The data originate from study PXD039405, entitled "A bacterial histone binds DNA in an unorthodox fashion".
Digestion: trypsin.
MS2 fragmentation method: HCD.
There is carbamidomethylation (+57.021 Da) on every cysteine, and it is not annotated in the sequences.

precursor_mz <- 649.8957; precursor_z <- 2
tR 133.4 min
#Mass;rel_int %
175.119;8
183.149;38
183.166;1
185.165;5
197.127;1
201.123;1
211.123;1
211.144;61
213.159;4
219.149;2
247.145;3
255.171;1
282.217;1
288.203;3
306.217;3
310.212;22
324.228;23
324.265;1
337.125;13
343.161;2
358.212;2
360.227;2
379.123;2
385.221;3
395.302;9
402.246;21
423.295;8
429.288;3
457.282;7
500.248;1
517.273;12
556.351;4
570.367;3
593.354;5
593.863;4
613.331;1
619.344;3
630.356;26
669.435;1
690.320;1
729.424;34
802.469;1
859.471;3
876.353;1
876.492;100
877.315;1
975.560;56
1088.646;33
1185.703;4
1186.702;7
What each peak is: 876.492 y7; 211.144 b2; 975.560 y8; 183.149 a2; 729.424 y6; 1088.646 y9; 630.356 y5; 324.228 b3; 310.212 internal PLV; 402.246 y3; 517.273 y4; 395.302 a4; 423.295 b4; 175.119 y1; 457.282 internal PLVF; 185.165 internal LV-28; 593.354 y10^2+; 1185.703 y10; 213.159 internal LV; 556.351 internal PLVFV; 247.145 internal VF; 859.471 y7-17; 306.217 b3-18; 570.367 b5; 385.221 y3-17; 288.203 y2; 219.149 internal VF-28; 360.227 internal LVF; 343.161 internal LDN; 613.331 y5-17; 669.435 b6; 500.248 y4-17
Proposed peptide: LPLVFVLDNIR [high, 99%]
Formula: C62H103N15O15
Monoisotopic mass: 1297.7758 Da
Mass error: +0.8 ppm
Neutral mass: 1297.777 Da